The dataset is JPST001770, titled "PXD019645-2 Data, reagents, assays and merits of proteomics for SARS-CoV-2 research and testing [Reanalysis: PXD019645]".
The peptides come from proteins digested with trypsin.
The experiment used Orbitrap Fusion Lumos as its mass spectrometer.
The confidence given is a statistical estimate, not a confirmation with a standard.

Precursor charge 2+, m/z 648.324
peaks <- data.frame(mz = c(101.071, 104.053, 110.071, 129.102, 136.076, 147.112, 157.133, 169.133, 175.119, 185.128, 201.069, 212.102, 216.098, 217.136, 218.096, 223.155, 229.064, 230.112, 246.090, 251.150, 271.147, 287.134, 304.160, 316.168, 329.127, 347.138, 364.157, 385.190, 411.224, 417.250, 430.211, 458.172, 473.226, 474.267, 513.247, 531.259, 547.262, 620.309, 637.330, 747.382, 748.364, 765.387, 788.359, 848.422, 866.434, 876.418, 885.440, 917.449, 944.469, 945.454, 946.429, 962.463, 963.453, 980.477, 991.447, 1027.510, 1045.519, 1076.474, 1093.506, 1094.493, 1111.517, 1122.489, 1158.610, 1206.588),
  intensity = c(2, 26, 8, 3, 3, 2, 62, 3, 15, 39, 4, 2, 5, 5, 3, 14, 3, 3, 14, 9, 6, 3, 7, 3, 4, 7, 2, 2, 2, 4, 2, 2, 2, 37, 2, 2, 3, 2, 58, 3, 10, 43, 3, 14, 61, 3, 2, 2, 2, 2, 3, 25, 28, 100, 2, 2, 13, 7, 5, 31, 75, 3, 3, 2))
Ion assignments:
| m/z | ion |
|---|---|
| 101.071 | imm(Q) |
| 104.053 | imm(M) |
| 136.076 | imm(Y) |
| 157.133 | a2 |
| 175.119 | y1 |
| 185.128 | b2 |
| 212.102 | TQ-18 internal |
| 216.098 | NT internal |
| 218.096 | MN-28 internal |
| 230.112 | TQ internal |
| 246.090 | MN internal |
| 287.134 | y2-17 |
| 304.160 | y2 |
| 316.168 | b3 |
| 329.127 | MNT-18 internal |
| 347.138 | MNT internal |
| 430.211 | b4 |
| 474.267 | y4 |
| 513.247 | b5-18 |
| 531.259 | b5 |
| 547.262 | y9-18^2+ |
| 637.330 | y5 |
| 747.382 | y6-18 |
| 748.364 | y6-17 |
| 765.387 | y6 |
| 848.422 | y7-18 |
| 866.434 | y7 |
| 962.463 | y8-18 |
| 963.453 | y8-17 |
| 980.477 | y8 |
| 1093.506 | y9-18 |
| 1094.493 | y9-17 |
| 1111.517 | y9 |
| 1206.588 | y10-18 |
Best hit: ALMNTQYGLER
Confidence: 99%
Mods: none; Intensity explained: 86%; Backbone bonds with an ion: 8 of 10; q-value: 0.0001; Precursor neutral mass: 1294.633 Da